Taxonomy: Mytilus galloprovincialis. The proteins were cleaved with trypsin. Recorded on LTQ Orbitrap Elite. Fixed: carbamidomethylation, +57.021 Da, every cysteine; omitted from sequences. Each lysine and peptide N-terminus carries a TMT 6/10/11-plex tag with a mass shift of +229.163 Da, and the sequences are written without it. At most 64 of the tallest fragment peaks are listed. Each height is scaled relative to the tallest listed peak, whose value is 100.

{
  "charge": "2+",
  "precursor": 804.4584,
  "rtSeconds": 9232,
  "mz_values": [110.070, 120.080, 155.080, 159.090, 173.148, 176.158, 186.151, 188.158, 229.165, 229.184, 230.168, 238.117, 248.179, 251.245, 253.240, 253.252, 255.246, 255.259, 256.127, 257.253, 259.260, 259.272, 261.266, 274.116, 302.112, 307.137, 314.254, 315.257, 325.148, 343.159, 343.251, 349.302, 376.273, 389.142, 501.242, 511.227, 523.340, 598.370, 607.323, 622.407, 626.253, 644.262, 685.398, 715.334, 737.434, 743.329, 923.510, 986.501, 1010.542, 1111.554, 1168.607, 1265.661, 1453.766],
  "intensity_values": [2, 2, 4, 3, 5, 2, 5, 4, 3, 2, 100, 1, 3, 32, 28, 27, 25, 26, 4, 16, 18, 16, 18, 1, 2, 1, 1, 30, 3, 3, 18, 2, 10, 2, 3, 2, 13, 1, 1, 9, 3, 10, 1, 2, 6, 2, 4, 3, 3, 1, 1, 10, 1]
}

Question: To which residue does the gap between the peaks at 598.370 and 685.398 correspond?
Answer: The gap is 87.028, which matches serine (S), residue mass 87.032.

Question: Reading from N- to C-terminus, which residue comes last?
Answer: Lysine, i.e. K.

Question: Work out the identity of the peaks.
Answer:
120.080 → imm. F
159.090 → imm. W
230.168 → whole tag
238.117 → internal PGT-H2O
256.127 → internal PGT
315.257 → a1
343.159 → internal PGTS
343.251 → b1
376.273 → y1
389.142 → internal SWD
523.340 → y2
598.370 → b4
622.407 → y3
644.262 → internal PGTSWD
685.398 → b5
737.434 → y4
923.510 → y5
986.501 → b7
1010.542 → y6
1168.607 → y8
1265.661 → y9

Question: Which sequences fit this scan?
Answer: IPGTSWDVFK
Confidence in the match: almost certain, 99%
Not ruled out: none in contention

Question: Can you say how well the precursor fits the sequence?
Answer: The m/z should be 804.4635 in theory, so the error is -6.4 ppm.